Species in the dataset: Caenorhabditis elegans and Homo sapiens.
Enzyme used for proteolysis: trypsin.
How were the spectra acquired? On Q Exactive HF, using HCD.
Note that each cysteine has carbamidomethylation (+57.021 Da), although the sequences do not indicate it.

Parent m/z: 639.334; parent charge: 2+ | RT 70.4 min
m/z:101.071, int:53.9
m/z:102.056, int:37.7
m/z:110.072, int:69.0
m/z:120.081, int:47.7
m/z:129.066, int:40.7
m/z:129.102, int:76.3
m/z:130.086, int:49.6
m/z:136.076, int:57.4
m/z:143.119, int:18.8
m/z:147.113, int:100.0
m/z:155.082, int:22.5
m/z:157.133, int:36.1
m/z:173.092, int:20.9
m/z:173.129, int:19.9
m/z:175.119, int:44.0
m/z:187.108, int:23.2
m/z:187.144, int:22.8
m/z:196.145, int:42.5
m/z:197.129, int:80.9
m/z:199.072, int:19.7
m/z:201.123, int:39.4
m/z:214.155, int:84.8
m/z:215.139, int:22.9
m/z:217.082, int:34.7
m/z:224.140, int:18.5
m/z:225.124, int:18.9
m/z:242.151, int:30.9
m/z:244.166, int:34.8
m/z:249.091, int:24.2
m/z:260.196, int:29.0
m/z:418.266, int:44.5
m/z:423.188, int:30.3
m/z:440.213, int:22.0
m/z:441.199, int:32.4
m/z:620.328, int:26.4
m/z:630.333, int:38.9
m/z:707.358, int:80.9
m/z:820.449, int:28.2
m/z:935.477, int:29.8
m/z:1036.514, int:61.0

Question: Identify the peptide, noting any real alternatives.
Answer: QLTDISSDGTIK [almost certain]

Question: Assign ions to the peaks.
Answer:
- 147.113: y1
- 260.196: y2
- 418.266: y4
- 620.328: y6
- 707.358: y7
- 820.449: y8
- 935.477: y9
- 1036.514: y10
- 242.151: b2
- 129.102: y1-H2O
- 130.086: y1-NH3
- 224.140: b2-H2O
- 225.124: b2-NH3
- 440.213: b4-H2O
- 441.199: b4-NH3
- 101.071: a1
- 214.155: a2
- 630.333: precursor-H2O(2+)
- 173.129: internal IS-CO
- 187.144: internal LT-CO
- 197.129: internal LT-H2O
- 199.072: internal TD-H2O
- 201.123: internal IS
- 215.139: internal LT
- 217.082: internal TD